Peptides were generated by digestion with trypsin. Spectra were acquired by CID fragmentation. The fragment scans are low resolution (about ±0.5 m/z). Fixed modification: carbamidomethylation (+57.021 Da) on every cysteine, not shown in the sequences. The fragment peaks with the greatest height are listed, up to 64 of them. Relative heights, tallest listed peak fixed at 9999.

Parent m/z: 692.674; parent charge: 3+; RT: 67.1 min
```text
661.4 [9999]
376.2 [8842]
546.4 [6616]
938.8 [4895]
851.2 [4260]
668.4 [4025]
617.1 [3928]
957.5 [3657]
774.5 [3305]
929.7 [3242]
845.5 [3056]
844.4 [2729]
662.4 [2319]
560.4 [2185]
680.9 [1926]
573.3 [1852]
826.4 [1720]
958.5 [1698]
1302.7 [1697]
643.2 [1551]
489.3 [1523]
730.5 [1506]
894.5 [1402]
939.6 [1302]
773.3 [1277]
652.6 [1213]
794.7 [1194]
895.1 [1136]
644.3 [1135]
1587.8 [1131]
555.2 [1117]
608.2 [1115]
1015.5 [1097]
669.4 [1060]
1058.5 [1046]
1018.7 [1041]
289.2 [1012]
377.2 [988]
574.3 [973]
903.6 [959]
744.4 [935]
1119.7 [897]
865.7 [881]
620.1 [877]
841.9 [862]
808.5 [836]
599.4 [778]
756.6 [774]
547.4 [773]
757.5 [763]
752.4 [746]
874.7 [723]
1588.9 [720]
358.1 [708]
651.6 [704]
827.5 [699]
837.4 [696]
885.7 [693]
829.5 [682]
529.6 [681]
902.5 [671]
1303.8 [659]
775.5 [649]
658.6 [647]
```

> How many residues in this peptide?
19 residues in total.

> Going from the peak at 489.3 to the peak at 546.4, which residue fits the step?
The residue mass of glycine (G) is 57.0, which matches the gap of 57.1.

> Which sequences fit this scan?
SIQDEISALTDEIDGISNR (0.99)

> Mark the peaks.
- 289.2: y2+
- 376.2: y3+
- 377.2: y3+ iso1
- 489.3: y4+
- 546.4: y5+
- 547.4: y5+ iso1
- 560.4: y10++
- 573.3: b5+
- 617.1: y11++
- 652.6: y12++
- 661.4: y6+
- 662.4: y6+ iso1
- 668.4: b6-H2O+
- 669.4: b6-H2O+ iso1
- 752.4: y14++
- 773.3: b7+
- 774.5: y7+
- 775.5: y7+ iso1
- 794.7: b15++
- 826.4: b8-H2O+
- 841.9: b16-H2O++
- 844.4: b8+
- 851.2: b16++
- 874.7: y16++
- 894.5: b17++
- 903.6: y8+
- 929.7: y17-H2O++
- 938.8: y17++
- 957.5: b9+
- 958.5: b9+ iso1
- 1018.7: y9+
- 1058.5: b10+
- 1119.7: y10+
- 1302.7: b12+
- 1587.8: b15+
- 1588.9: b15+ iso1